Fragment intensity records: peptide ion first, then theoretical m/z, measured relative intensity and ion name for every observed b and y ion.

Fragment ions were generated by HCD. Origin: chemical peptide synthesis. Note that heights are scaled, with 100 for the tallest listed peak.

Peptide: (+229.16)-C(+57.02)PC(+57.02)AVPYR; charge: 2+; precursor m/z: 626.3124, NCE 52
175.119 77 "y1"
338.182 5 "y2"
390.201 100 "b1"
435.235 27 "y3"
487.254 4 "b2"
534.303 4 "y4"
605.341 4 "y5"
647.284 28 "b3"
718.321 14 "b4"
765.371 2 "y6"
817.390 1 "b5"
862.424 5 "y7"

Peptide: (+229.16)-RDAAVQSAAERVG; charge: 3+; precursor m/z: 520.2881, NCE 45
175.108 9 "y2"
193.639 16 "b1 2+"
251.153 100 "b2 2+"
286.671 40 "b3 2+"
322.190 52 "b4 2+"
331.209 43 "y3"
371.724 24 "b5 2+"
386.271 8 "b1"
435.753 52 "b6 2+"
460.251 20 "y4"
479.269 47 "b7 2+"
501.298 18 "b2"
514.788 35 "b8 2+"
531.289 46 "y5"
550.307 20 "b9 2+"
572.335 19 "b3"
602.326 44 "y6"
614.828 9 "b10 2+"
643.372 43 "b4"
689.358 77 "y7"
742.441 18 "b5"
817.416 30 "y8"
870.500 4 "b6"
916.485 6 "y9"
957.531 3 "b7"
987.522 3 "y10"
1028.569 2 "b8"
1058.559 5 "y11"
1173.586 2 "y12"

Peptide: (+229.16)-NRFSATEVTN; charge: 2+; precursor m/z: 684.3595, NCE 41
133.061 29 "y1"
234.108 19 "y2"
344.213 4 "b1"
403.230 4 "b5 2+"
453.753 16 "b6 2+"
500.314 4 "b2"
518.275 100 "b7 2+"
567.809 12 "b8 2+"
618.333 3 "b9 2+"
647.383 1 "b3"
734.415 3 "b4"
805.452 4 "b5"
906.500 9 "b6"
1035.542 48 "b7"
1134.610 3 "b8"

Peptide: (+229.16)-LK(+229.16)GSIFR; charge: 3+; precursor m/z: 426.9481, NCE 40
175.119 100 "y1"
322.187 12 "y2"
343.254 17 "b1"
350.760 10 "b2 2+"
379.270 24 "b3 2+"
422.786 99 "b4 2+"
435.271 6 "y3"
468.795 13 "y6 2+"
479.328 14 "b5 2+"
522.303 5 "y4"
579.325 20 "y5"
700.512 3 "b2"
757.534 2 "b3"
844.566 4 "b4"
936.583 3 "y6"

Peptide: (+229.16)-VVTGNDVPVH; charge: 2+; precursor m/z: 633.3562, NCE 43
156.077 97 "y1"
255.145 9 "y2"
329.239 37 "b1"
352.198 10 "y3"
428.307 32 "b2"
529.355 16 "b3"
586.376 12 "b4"
700.419 13 "b5"
815.446 100 "b6"
914.514 10 "b7"
1011.567 1 "b8"

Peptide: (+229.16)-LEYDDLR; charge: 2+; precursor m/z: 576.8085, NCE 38
175.119 16 "y1"
288.203 100 "y2"
343.254 8 "b1"
403.230 8 "y3"
472.297 10 "b2"
635.360 3 "b3"
681.320 2 "y5"
750.387 13 "b4"
810.363 2 "y6"
865.414 46 "b5"

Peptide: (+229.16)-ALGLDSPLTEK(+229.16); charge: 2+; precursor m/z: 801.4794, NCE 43
301.207 100 "b1"
376.276 49 "y1"
414.291 38 "b2"
471.313 48 "b3"
505.318 20 "y2"
584.397 14 "b4"
606.366 26 "y3"
699.424 65 "b5"
719.450 5 "y4"
786.456 19 "b6"
816.503 22 "y5"
883.509 3 "b7"
903.535 17 "y6"
996.593 4 "b8"
1018.562 4 "y7"
1097.640 2 "b9"
1131.646 2 "y8"
1188.667 4 "y9"
1226.683 2 "b10"
1301.751 2 "y10"

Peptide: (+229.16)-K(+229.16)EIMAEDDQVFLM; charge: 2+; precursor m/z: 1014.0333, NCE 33
150.058 1 "y1"
263.142 4 "y2"
580.841 5 "b6 2+"
587.428 2 "b1"
638.355 14 "b7 2+"
695.868 47 "b8 2+"
716.471 2 "b2"
759.897 100 "b9 2+"
809.432 47 "b10 2+"
829.555 2 "b3"
882.966 12 "b11 2+"
939.508 1 "b12 2+"
960.595 2 "b4"
1031.632 1 "b5"
1160.675 1 "b6"
1275.702 1 "b7"
1390.729 3 "b8"
1518.787 2 "b9"